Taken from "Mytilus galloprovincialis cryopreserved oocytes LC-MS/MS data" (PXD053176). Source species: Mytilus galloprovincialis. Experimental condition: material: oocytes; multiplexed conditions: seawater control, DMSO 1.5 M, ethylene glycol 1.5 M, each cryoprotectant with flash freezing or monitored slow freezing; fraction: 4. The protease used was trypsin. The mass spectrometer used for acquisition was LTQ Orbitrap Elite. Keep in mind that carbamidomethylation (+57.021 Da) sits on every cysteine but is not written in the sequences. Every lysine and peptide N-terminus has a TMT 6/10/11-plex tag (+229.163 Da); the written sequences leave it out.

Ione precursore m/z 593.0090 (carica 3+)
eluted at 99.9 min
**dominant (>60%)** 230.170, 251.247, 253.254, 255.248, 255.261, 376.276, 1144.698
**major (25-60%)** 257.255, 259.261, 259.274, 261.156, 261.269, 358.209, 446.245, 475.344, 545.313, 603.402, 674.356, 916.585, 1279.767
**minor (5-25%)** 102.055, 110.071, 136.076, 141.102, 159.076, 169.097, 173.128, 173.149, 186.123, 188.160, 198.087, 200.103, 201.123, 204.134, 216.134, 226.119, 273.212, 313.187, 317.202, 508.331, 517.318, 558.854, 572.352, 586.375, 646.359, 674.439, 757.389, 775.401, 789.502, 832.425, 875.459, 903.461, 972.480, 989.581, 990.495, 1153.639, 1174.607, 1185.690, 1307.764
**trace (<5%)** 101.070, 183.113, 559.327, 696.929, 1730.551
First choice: SEVETGASLAQVK (0.99)
Chemical formula: C71[13C]8H135N17[15N]2O26
Calculated mass: 1776.0035 Da
Mass error: +1.0 ppm
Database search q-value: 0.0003
Precursor neutral mass: 1776.005 Da
Explained peaks: 101.070 imm Q; 102.055 imm E; 230.170 tag ion; 313.187 LAQ internal; 317.202 b1; 376.276 y1; 446.245 b2; 475.344 y2; 517.318 a3; 545.313 b3; 586.375 y3-NH3; 603.402 y3; 646.359 a4; 674.356 b4; 674.439 y4; 757.389 b5-H2O; 775.401 b5; 832.425 b6; 903.461 b7; 972.480 b8-H2O; 990.495 b8; 1174.607 b10